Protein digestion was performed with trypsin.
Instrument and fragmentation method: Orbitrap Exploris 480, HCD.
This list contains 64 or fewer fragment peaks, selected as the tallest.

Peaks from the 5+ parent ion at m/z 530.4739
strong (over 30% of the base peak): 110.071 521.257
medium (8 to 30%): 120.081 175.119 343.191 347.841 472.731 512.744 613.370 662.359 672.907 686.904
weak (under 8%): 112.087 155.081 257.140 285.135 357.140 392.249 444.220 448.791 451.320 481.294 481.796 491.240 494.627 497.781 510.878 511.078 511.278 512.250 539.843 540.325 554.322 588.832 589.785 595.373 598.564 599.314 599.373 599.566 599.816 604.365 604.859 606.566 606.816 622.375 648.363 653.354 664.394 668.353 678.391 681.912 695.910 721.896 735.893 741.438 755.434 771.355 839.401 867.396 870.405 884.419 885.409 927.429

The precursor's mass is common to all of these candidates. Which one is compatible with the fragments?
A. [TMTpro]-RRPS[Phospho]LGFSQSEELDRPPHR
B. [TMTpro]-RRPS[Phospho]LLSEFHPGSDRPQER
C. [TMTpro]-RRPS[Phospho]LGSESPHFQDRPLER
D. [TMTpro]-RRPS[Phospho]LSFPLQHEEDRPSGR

Candidate B: [TMTpro]-RRPS[Phospho]LLSEFHPGSDRPQER. Count the b and y ions that match: 3 for A, 12 for B, 3 for C and 2 for D.

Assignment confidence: 99%
Assigned peaks: {"y1 +R": 175.119, "y5++": 343.191, "y7++ +SD": 444.220, "y8++ +G": 472.731, "y9++ +P": 521.257, "y9+++": 347.841, "y10++ +H": 589.785, "y13++ +SEF": 771.355, "b5++": 497.781, "b6++ +L": 554.322, "b8++ +SE": 662.359, "b9++ +F": 735.893, "y4-NH3": 512.250, "y5-NH3": 668.353, "y7-NH3": 870.405, "y8-NH3": 927.429, "y9-NH3++": 512.744, "b4-H3PO4++": 392.249, "b5-H3PO4++": 448.791, "b7-H2O++": 588.832, "b8-H3PO4++": 613.370, "b8-H2O++": 653.354, "b9-H3PO4++": 686.904, "b10-H3PO4++": 755.434, "precursor-H3PO4^5": 510.878, "internal PG": 155.081, "internal FH-CO": 257.140, "internal FH": 285.135, "internal PGSD": 357.140, "Imm-H": 110.071, "Imm-R-NH3": 112.087, "Imm-F": 120.081, "precursor-H3PO4^5 isotope": 511.078, "precursor-H3PO4^5 2nd isotope": 511.278}